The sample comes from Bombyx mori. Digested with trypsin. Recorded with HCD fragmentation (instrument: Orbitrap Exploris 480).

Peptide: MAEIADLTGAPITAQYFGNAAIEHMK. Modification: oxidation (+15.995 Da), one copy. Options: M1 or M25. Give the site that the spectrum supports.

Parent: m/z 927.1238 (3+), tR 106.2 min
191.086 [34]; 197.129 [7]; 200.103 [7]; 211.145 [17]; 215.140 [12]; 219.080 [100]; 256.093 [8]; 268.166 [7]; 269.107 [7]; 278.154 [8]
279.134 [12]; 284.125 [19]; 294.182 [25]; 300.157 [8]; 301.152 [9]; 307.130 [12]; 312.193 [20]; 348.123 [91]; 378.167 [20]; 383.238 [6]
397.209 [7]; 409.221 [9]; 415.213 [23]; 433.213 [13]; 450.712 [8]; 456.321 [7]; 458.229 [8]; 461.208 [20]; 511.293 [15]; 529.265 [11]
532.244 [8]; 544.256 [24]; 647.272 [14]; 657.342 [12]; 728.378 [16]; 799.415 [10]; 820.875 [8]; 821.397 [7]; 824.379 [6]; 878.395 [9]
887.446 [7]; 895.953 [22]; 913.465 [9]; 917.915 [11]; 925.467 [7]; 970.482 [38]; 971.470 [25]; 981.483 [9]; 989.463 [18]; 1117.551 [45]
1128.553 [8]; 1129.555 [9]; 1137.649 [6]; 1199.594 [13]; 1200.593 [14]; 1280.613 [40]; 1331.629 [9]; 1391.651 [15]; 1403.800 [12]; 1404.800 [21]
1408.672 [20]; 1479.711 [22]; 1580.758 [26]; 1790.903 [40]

M[Oxidation]AEIADLTGAPITAQYFGNAAIEHMK, with M1 as the site. On the basis of b2+ at 219.080, b3+ at 348.123 and y10+ at 1117.551, the site that fits is M1, not M25.

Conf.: 99%
Peak labels:
  278.154 y2+
  415.213 y3+
  544.256 y4+
  657.342 y5+
  728.378 y6+
  799.415 y7+
  913.465 y8+
  970.482 y9+
  1117.551 y10+
  1280.613 y11+
  1408.672 y12+
  1479.711 y13+
  1580.758 y14+
  1790.903 y16+
  895.953 y16++
  219.080 b2+
  348.123 b3+
  461.208 b4+
  532.244 b5+
  647.272 b6+
  989.463 b10+
  1199.594 b12+
  1391.651 y12-NH3+
  887.446 y16-NH3++
  284.125 b3-CH4SO+
  397.209 b4-CH4SO+
  925.467 b10-CH4SO+
  191.086 a2+
  433.213 a4+
  197.129 LT-H2O internal
  200.103 AQ internal
  211.145 PI internal
  215.140 LT internal
  269.107 HM internal
  294.182 PIT-H2O internal
  300.157 IAD internal
  301.152 TAQ internal
  312.193 PIT internal
  511.293 PITAQ internal
  1200.593 b12+ iso1